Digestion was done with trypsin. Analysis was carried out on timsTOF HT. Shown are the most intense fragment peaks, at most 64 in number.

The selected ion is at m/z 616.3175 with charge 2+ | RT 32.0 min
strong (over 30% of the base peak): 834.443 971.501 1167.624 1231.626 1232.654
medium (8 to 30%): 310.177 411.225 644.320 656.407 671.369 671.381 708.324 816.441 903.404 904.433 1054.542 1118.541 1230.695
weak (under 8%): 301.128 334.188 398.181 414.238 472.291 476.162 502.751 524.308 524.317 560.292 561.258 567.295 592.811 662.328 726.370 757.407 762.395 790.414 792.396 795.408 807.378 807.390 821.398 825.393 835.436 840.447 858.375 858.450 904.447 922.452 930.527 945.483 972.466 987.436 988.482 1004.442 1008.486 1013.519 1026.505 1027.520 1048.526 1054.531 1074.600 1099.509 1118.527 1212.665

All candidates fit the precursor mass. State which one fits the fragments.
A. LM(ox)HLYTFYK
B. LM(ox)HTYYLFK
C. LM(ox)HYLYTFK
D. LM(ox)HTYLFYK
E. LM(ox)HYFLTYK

Pick E, LM(ox)HYFLTYK. The b and y ion matches total 6 for A, 4 for B, 6 for C, 6 for D and 12 for E.

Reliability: 99%
Fragment matches: y2 310.177, b3-CH4SO 334.188, b3 398.181, y3 411.225, y4 524.308, b4 561.258, b5-CH4SO 644.320, y5 671.381, b5 708.324, b6-CH4SO 757.407, y6-H2O 816.441, b6 821.398, y6 834.443, b7-CH4SO 858.450, b7-H2O 904.433, b7 922.452, y7 971.501, y8-CH4SO 1054.542, y8 1118.527, precursor 1231.626